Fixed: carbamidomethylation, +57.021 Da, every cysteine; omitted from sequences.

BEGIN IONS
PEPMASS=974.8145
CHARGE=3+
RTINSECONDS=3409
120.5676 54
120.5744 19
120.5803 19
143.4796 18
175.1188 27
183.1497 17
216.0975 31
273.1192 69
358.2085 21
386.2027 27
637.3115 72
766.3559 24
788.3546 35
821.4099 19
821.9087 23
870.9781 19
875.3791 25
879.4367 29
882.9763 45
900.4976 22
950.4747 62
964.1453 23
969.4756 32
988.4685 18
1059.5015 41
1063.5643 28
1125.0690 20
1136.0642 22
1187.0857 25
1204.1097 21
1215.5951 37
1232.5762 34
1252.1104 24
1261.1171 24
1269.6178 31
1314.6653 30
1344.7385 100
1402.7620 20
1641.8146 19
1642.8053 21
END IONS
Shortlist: no peptide assigned
Neutral mass: 2921.422 Da

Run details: Organism: Caenorhabditis elegans. The sample: treatment: BS3 cross-linking; dose: 0.5 mM BS3; extract: in-gel trypsin digest of cross-linked bands. Enzyme: trypsin. Instrument used: Orbitrap Ascend.